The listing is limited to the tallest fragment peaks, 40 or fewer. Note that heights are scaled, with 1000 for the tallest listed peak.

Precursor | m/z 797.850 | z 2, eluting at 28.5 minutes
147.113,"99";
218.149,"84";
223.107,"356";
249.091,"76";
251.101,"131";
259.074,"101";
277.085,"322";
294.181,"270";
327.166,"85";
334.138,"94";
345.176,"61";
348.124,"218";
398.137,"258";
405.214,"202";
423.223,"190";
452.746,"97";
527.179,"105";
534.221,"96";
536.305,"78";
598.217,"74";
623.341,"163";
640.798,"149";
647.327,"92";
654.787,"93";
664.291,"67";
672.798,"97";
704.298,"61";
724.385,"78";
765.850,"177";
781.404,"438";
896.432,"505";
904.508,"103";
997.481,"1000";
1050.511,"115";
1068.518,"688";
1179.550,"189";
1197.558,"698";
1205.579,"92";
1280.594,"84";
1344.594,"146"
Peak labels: {"y1": 147.113, "y2": 294.181, "y3": 423.223, "y4": 536.305, "y5": 623.341, "y6": 724.385, "y7": 781.404, "y8": 896.432, "y9": 997.481, "y10": 1068.518, "y11": 1197.558, "y12": 1344.594, "y12++": 672.798, "b2": 251.101, "b3": 398.137, "b4": 527.179, "b5": 598.217, "y3-H2O": 405.214, "y10-H2O": 1050.511, "y11-H2O": 1179.550, "y12-CH4SO": 1280.594, "y12-CH4SO++": 640.798, "y12-NH3++": 664.291, "b3-CH4SO": 334.138, "b5-CH4SO": 534.221, "a2": 223.107, "prec-CH4SO++": 765.850, "int M[Oxidation]E-CO": 249.091, "int M[Oxidation]E-H2O": 259.074, "int M[Oxidation]E": 277.085, "int M[Oxidation]EA": 348.124}
Top candidate: SYM[Oxidation]EATDGTSIEFK [99%]
Formula: C68H103N15O27S
Theoretical neutral mass: 1593.6869 Da
Explained intensity: 90%
Stretches of unproven order: S1-Y2

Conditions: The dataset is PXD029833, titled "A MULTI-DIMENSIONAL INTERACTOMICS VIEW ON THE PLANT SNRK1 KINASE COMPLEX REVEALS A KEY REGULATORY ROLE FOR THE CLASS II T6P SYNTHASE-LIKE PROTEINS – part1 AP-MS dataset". Material from Arabidopsis thaliana was analysed. The proteins had been digested by trypsin.